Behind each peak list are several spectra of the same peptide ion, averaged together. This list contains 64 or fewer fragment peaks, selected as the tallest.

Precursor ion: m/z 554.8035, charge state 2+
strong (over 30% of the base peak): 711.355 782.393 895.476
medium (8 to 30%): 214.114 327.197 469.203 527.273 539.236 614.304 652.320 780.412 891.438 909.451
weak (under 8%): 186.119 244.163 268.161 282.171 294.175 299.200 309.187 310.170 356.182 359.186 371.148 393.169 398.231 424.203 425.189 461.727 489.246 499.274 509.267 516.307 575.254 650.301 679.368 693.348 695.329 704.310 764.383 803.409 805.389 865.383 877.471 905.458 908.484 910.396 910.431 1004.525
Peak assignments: 244.163 [y2], 359.186 [y3], 527.273 [y5], 614.304 [y6], 711.355 [y7], 356.182 [y7^2], 782.393 [y8], 895.476 [y9], 214.114 [b2], 327.197 [b3], 398.231 [b4], 679.368 [b7], 509.267 [y5-18], 693.348 [y7-18], 764.383 [y8-18], 877.471 [y9-18], 309.187 [b3-18], 310.170 [b3-17], 186.119 [a2], 299.200 [a3], 371.148 [SPAD internal]
Likeliest peptide: NVLAPSPADPK [99%]
PTMs: none; Molecular formula: C49H81N13O16; Calculated mass: 1107.5924 Da; Bonds covered: 8 of 10

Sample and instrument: Taxonomy: Zea mays. Fragmentation | CID.